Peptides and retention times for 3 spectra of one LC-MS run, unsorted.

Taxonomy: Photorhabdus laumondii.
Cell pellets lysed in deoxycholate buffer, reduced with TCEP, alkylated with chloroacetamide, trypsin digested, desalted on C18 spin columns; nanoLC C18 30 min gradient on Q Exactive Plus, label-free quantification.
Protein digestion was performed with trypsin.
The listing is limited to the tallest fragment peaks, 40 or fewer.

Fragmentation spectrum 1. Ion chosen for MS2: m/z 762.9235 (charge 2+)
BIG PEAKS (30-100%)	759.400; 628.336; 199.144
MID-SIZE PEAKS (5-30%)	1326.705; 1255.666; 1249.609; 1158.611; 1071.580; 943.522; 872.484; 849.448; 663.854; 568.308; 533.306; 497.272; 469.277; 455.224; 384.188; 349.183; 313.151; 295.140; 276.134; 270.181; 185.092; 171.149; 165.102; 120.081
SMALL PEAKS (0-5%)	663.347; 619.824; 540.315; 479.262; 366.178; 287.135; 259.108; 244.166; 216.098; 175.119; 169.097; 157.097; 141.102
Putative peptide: VVAPSQALPEAISSR
Confidence: 99%
Identified fragments: 141.102 = internal AP-CO, 157.097 = internal PS-CO, 169.097 = internal AP, 171.149 = a(2), 175.119 = y(1), 185.092 = internal PS, 199.144 = b(2), 216.098 = internal SQ, 270.181 = b(3), 287.135 = internal SQA, 295.140 = internal PSQ-H2O, 313.151 = internal PSQ, 349.183 = y(3), 384.188 = internal APSQ, 497.272 = internal PSQAL, 533.306 = y(5), 619.824 = y(12)-NH3^2, 628.336 = y(12)^2, 663.854 = y(13)^2, 759.400 = y(7), 872.484 = y(8), 943.522 = y(9), 1071.580 = y(10), 1158.611 = y(11), 1255.666 = y(12), 1326.705 = y(13)
Recorded at 38.8 min

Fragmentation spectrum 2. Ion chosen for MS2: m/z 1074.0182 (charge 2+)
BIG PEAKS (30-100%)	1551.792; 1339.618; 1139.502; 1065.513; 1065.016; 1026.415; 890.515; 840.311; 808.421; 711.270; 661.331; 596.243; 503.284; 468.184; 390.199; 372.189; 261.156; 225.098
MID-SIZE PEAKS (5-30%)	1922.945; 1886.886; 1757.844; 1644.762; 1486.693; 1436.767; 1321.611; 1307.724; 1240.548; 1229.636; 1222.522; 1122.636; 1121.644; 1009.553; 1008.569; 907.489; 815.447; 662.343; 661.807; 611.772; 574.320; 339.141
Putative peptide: HSNEQN(+0.98)ESVLTVFSAIENK
Confidence: 99%
Identified fragments: 225.098 = b(2), 261.156 = y(2), 339.141 = b(3), 372.189 = y(3)-H2O, 390.199 = y(3), 468.184 = b(4), 503.284 = y(4), 574.320 = y(5), 596.243 = b(5), 611.772 = b(11)-H2O^2, 711.270 = b(6), 808.421 = y(7), 840.311 = b(7), 907.489 = y(8), 1026.415 = b(9), 1065.016 = prec-H2O^2, 1065.513 = prec-NH3^2, 1139.502 = b(10), 1240.548 = b(11), 1307.724 = y(12), 1321.611 = b(12)-H2O, 1339.618 = b(12), 1436.767 = y(13), 1486.693 = b(13), 1551.792 = y(14), 1644.762 = b(15), 1757.844 = b(16), 1886.886 = b(17), 1922.945 = y(17)
Recorded at 58.5 min

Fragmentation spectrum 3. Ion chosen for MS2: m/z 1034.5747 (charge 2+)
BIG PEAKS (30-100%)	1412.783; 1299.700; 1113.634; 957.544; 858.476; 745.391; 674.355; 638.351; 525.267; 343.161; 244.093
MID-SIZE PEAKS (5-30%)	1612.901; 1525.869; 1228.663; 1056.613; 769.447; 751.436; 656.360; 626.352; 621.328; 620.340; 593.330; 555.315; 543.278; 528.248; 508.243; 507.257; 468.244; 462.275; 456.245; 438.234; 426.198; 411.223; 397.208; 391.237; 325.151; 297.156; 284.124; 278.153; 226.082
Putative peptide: ENVISIIAN(+0.98)GVVLAPDALMK
Confidence: 99%
Identified fragments: 226.082 = b(2)-H2O, 244.093 = b(2), 278.153 = y(2), 284.124 = internal APD, 325.151 = b(3)-H2O, 343.161 = b(3), 391.237 = y(3), 397.208 = internal LAPD, 438.234 = b(4)-H2O, 456.245 = b(4), 462.275 = y(4), 525.267 = b(5)-H2O, 528.248 = internal PDALM, 543.278 = b(5), 638.351 = b(6)-H2O, 656.360 = b(6), 674.355 = y(6), 745.391 = y(7), 751.436 = b(7)-H2O, 769.447 = b(7), 858.476 = y(8), 957.544 = y(9), 1056.613 = y(10), 1113.634 = y(11), 1228.663 = y(12), 1299.700 = y(13), 1412.783 = y(14), 1525.869 = y(15), 1612.901 = y(16)
Recorded at 81.7 min